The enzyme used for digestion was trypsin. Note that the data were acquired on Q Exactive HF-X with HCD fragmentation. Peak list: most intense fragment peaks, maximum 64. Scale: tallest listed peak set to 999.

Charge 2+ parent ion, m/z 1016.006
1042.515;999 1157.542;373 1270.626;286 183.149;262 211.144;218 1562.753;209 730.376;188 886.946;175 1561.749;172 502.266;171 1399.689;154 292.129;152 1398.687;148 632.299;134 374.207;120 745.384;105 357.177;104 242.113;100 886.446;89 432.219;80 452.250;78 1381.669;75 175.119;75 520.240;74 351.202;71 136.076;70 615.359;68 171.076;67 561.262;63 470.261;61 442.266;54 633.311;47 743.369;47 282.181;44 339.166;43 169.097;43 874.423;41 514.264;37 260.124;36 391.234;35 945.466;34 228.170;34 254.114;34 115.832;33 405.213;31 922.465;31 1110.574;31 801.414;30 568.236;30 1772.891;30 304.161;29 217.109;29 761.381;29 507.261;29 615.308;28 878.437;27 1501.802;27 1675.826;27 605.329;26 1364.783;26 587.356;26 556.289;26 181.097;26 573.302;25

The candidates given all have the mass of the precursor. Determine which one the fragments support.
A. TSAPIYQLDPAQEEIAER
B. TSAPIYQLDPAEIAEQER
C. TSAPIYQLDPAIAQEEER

TSAPIYQLDPAEIAEQER, labeled B. Matching the b and y ions to the spectrum gives 14 for A, 18 for B and 14 for C.

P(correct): 99%
Peak assignments: 136.076: immonium Y, 169.097: int AP, 171.076: b2-H2O, 175.119: y1, 183.149: int PI-CO, 211.144: int PI, 242.113: b3-H2O, 260.124: b3, 282.181: int API, 292.129: int YQ, 304.161: y2, 339.166: b4-H2O, 357.177: b4, 374.207: int PIY, 405.213: int IYQ, 432.219: y3, 442.266: a5, 452.250: b5-H2O, 470.261: b5, 502.266: int PIYQ, 520.240: int YQLD, 561.262: y4, 615.308: b6-H2O, 632.299: y5, 730.376: int PIYQLD, 743.369: b7-H2O, 745.384: y6, 761.381: b7, 874.423: y7, 886.446: y15^2, 886.946: y15^2+i, 945.466: y8, 1042.515: y9, 1157.542: y10, 1270.626: y11, 1381.669: y12-NH3, 1398.687: y12, 1399.689: y12+i, 1561.749: y13, 1562.753: y13+i